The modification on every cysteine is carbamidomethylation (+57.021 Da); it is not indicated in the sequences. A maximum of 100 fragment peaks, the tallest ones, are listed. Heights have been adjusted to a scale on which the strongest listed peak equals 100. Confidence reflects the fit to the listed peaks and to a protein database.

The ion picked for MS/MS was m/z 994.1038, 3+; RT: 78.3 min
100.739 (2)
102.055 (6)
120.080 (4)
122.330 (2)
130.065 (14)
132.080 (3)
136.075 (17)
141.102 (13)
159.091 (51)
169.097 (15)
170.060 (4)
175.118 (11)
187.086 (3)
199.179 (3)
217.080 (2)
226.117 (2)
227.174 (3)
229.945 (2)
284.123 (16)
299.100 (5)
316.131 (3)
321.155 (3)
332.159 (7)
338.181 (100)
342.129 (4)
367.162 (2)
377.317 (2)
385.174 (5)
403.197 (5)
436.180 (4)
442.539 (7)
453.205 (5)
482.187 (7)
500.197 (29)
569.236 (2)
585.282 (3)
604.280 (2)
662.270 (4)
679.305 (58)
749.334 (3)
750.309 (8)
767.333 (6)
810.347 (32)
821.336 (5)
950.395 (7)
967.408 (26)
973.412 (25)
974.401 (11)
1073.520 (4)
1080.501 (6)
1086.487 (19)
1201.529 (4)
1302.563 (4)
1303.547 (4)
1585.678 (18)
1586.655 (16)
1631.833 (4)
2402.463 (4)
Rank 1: PSFASNYAEIWEPADTDLYMPEDYR
Match probability: 0.99
Modified residues: none
Molecular formula: C135H186N30O45S
Precursor mass error: -0.4 ppm
Matched intensity: 83%
Backbone bonds with an ion: 16 of 24
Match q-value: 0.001
Observed mass: 2979.290 Da
Ions assigned: 175.118 = y_1, 338.181 = y_2, 453.205 = y_3, 679.305 = y_5, 810.347 = y_6, 973.412 = y_7, 1086.487 = y_8, 1201.529 = y_9, 1302.563 = y_10, 1585.678 = y_13, 332.159 = b_3, 403.197 = b_4, 604.280 = b_6, 767.333 = b_7, 967.408 = b_9, 1080.501 = b_10, 321.155 = y_2-17, 436.180 = y_3-17, 662.270 = y_5-17, 749.334 = b_7-18, 750.309 = b_7-17, 821.336 = b_8-17, 950.395 = b_9-17, 141.102 = PA-28 internal, 169.097 = PA internal, 217.080 = DT internal, 284.123 = PAD internal, 316.131 = WE internal, 342.129 = PED internal, 385.174 = PADT internal, 500.197 = PADTD internal, 102.055 = immonium E, 120.080 = immonium F, 136.075 = immonium Y, 159.091 = immonium W

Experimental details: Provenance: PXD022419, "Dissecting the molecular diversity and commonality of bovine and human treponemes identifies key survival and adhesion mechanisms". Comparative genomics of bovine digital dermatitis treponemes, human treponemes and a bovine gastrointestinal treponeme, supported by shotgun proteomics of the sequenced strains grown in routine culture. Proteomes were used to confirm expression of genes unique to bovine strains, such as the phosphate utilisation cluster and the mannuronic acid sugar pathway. Conditions of this sample: material: cell pellet. The protease used was trypsin. Acquired on Q Exactive.